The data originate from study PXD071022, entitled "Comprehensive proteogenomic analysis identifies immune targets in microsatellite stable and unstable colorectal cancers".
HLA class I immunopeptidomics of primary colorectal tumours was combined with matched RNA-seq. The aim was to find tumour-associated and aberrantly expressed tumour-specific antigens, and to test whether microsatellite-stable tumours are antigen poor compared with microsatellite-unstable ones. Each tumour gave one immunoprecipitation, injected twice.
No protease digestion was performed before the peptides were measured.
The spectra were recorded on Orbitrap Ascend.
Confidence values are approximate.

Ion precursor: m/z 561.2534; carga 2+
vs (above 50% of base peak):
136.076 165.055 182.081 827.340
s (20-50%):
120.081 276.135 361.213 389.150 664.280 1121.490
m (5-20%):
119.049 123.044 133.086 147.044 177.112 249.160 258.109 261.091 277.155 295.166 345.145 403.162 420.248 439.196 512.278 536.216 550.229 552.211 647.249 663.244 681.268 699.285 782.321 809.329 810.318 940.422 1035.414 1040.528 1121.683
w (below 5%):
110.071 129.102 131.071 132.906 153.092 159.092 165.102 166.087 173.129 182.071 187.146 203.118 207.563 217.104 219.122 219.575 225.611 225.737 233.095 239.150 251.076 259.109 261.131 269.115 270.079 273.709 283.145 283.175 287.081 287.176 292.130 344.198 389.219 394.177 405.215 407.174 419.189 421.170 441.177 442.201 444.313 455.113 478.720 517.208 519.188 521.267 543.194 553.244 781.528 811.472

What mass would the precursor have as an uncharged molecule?
With 1.00728 as the proton mass, (m/z − 1.00728) × 2 = 1120.492 Da.

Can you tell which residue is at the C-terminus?
Residue: tyrosine (Y).

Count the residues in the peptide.
The peptide is 8 residues long.

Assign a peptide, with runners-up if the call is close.
FQMEQYIY
Estimated probability: 0.99
Close rivals: none found

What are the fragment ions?
y1 (182.08), y2 (295.17), b2 (276.14), b3 (407.17), b4 (536.22), b5 (664.28), b6 (827.34), b7 (940.42), y2-H2O (277.16), b2-NH3 (259.11), b4-NH3 (519.19), b5-NH3 (647.25), b6-H2O (809.33), b6-NH3 (810.32), int ME-CO (233.10), int EQ (258.11), int ME (261.09), int QY (292.13), int QME (389.15), int EQY-H2O (403.16), int QYI (405.22), int EQY (421.17), int QMEQ (517.21), int MEQY (552.21), immonium F (120.08), immonium Y (136.08)